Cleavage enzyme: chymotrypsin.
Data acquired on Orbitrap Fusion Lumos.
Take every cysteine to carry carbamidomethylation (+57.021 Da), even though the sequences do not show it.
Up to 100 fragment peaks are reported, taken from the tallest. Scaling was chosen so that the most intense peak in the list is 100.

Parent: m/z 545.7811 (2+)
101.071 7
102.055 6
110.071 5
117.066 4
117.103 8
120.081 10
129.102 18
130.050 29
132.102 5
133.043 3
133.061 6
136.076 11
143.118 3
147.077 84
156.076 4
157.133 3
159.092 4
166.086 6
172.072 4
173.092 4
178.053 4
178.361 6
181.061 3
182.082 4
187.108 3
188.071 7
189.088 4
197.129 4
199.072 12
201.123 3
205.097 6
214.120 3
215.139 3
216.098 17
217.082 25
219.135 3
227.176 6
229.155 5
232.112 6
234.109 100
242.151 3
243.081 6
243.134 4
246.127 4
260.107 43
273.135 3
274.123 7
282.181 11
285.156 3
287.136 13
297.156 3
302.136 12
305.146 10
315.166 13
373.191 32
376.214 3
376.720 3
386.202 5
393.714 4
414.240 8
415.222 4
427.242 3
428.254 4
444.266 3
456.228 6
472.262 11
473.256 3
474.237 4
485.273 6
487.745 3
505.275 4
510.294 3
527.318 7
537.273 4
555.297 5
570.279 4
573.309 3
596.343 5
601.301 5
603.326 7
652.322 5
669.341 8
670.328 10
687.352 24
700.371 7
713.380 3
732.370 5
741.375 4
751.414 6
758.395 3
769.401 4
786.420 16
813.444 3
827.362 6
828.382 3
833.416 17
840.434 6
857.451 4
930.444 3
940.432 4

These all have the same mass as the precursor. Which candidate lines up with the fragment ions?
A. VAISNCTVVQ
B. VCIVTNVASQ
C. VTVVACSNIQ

VCIVTNVASQ (B). Series b and y, matched ions: 2 for A, 10 for B and 2 for C.

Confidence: almost certain, 99%
Peak identities:
Imm-Q: 101.071
y1-NH3: 130.050
Imm-C(cam): 133.043
y1: 147.077
int(VT): 201.123
int(NV): 214.120
y2-H2O: 216.098
y2-NH3: 217.082
a2: 232.112
y2: 234.109
int(CI-CO): 246.127
b2: 260.107
int(CI): 274.123
int(NVA): 285.156
y3-H2O: 287.136
int(VTN-H2O): 297.156
y3: 305.146
int(VTN): 315.166
b3: 373.191
y4-H2O: 386.202
int(IVTN): 428.254
a4: 444.266
b4: 472.262
int(CIVT): 474.237
precursor-NH3^2: 537.273
b5-H2O: 555.297
b5: 573.309
y6-H2O: 601.301
b6-H2O: 669.341
b6-NH3: 670.328
b6: 687.352
y7-H2O: 700.371
b7-NH3: 769.401
b7: 786.420
y8-H2O: 813.444
b8-NH3: 840.434
b8: 857.451